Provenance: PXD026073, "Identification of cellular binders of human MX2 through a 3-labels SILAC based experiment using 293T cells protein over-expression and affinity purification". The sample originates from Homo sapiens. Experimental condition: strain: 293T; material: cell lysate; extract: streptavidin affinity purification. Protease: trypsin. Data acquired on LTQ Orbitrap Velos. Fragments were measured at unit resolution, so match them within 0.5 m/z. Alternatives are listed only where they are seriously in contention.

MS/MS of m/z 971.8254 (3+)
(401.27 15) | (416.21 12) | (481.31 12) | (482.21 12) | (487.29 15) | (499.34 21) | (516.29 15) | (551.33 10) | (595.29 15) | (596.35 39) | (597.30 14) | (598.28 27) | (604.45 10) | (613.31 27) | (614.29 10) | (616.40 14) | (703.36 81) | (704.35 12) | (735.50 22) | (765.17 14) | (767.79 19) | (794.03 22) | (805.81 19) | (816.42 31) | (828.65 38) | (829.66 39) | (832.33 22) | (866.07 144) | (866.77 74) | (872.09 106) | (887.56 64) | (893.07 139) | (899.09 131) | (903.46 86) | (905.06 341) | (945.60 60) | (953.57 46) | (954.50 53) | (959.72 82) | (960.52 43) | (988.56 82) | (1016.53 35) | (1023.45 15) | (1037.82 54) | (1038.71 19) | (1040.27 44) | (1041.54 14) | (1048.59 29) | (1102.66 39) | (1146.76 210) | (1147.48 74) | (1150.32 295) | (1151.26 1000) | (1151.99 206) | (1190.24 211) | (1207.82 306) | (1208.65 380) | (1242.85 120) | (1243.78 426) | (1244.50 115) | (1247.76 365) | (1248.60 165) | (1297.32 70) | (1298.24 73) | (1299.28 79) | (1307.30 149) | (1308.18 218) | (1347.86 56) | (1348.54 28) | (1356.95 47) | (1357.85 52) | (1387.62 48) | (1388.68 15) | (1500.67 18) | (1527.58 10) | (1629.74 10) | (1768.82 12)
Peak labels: 499.34: b5, 596.35: b6-NH3, 597.30: b6-NH3 isotope, 598.28: y5, 613.31: b6, 614.29: b6 isotope, 872.09: y23^3+, 887.56: y15^2+, 988.56: y17^2+, 1151.26: y20^2+, 1207.82: y21^2+, 1208.65: y10, 1243.78: y22^2+
Leading candidate: SLVQANPEVAMDSIIHMTQHISPTQR[Label:13C(6)15N(4)]
Probability correct: 90%
Alternatives: -
Chemical formula: C117[13C]6H203N33[15N]4O40S2; Mass error: +1.1 ppm; Share of listed intensity explained: 36%; Backbone bonds with an ion: 8 of 25; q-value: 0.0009; Taxon: Homo sapiens; Observed mass: 2912.454 Da